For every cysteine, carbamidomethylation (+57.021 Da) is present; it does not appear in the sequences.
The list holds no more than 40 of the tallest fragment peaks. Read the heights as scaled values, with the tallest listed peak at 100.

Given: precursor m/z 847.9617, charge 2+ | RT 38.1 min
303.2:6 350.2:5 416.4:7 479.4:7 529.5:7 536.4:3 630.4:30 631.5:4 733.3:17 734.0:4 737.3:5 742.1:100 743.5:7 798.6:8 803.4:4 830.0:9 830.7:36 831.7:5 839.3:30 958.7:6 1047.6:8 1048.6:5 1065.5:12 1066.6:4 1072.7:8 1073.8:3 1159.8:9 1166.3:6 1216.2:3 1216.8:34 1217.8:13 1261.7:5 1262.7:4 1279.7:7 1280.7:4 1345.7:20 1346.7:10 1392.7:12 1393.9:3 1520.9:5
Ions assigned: y2 +QR 303.2, y3 +I 416.4, y4 +L 529.5, y5 +T 630.4, y6 +I 743.5, y7 +S 830.7, y8 +Q 958.7, y9 +N 1072.7, y10 +S 1159.8, y11 +G 1216.8, y12 +E 1345.7, y13++ +H 742.1, y14++ +L 798.6, b3 +VLH 350.2, b4 +E 479.4, b5 +G 536.4, b7 +SN 737.3, b10 +QSI 1065.5, b12 +TL 1279.7, b13 +I 1392.7, b14 +Q 1520.9, b10-H2O 1047.6, b12-H2O 1261.7, y13-H2O++ or y13-NH3++ 733.3, precursor-H2O++ 839.3, y5 iso1 631.5, y7 iso1 831.7, b10 iso1 1066.6, y9 iso1 1073.8, y11 iso1 1217.8, b12 iso1 1280.7, y12 iso1 1346.7, b13 iso1 1393.9
Leading candidate: VLHEGSNQSITLIQR (99%)
Molecular formula: C72H123N23O24 | Error: -1.3 ppm | Backbone bonds with an ion: 14 of 14 | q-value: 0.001 | Protein match: Protein LSM12 (LSM12, P38828) | Organism: Saccharomyces cerevisiae | Measured neutral mass: 1693.909 Da

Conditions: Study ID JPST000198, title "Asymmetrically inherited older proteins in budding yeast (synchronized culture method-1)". Organism(s): Saccharomyces cerevisiae. Sample conditions: material: mother cells; treatment: alpha-factor synchronization; time: one cell cycle after G1 release; fraction: fraction 15. The protease here was trypsin. Data were collected on LTQ Orbitrap. Expect fragment mass errors of up to 0.5 m/z.